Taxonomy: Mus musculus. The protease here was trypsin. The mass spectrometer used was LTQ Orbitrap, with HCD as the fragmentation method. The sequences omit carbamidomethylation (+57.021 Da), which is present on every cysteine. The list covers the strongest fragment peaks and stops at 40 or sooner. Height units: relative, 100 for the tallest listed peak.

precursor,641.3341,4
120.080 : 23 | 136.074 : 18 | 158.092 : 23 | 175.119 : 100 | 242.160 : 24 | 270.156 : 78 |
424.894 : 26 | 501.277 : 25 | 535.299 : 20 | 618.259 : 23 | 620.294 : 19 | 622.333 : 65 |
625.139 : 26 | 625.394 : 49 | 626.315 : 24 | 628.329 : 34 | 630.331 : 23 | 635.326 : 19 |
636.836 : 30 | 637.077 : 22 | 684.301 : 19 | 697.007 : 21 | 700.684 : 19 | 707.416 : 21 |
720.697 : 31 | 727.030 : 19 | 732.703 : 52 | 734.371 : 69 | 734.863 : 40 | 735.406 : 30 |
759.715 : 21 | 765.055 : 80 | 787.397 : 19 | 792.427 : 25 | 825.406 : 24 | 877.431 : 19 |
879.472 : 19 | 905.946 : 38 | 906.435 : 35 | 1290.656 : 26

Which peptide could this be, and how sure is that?
(ac)-ARPPASLGSQAPDRDRGEANVVTR
Assignment confidence: 99%

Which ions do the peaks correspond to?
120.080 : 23 [n/a] | 136.074 : 18 [n/a] | 158.092 : 23 [y1-NH3+] | 175.119 : 100 [y1+] | 242.160 : 24 [a2+] | 270.156 : 78 [b2+] |
424.894 : 26 [y11+++] | 501.277 : 25 [y9++] | 535.299 : 20 [b5+] | 618.259 : 23 [n/a] | 620.294 : 19 [n/a] | 622.333 : 65 [b6+] |
625.139 : 26 [n/a] | 625.394 : 49 [n/a] | 626.315 : 24 [n/a] | 628.329 : 34 [y11-NH3++] | 630.331 : 23 [n/a] | 635.326 : 19 [b18+++] |
636.836 : 30 [y11++] | 637.077 : 22 [precursor-NH3++++] | 684.301 : 19 [n/a] | 697.007 : 21 [b20+++] | 700.684 : 19 [n/a] | 707.416 : 21 [a7+] |
720.697 : 31 [n/a] | 727.030 : 19 [n/a] | 732.703 : 52 [y21+++] | 734.371 : 69 [y13-NH3++] | 734.863 : 40 [n/a] | 735.406 : 30 [b7+] |
759.715 : 21 [n/a] | 765.055 : 80 [y22+++] | 787.397 : 19 [n/a] | 792.427 : 25 [b8+] | 825.406 : 24 [n/a] | 877.431 : 19 [y16-NH3++] |
879.472 : 19 [b9+] | 905.946 : 38 [y17-NH3++] | 906.435 : 35 [n/a] | 1290.656 : 26 [b13+]

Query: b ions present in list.
b2, b5, b6, b7, b8, b9, b13, b18 and b20.

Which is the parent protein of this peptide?
Protein C3orf33 homolog (Q8BN57), residues 2 to 25.

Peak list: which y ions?
y1, y9, y11, y21 and y22.

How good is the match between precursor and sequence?
Computed m/z 641.3337, giving +0.6 ppm error.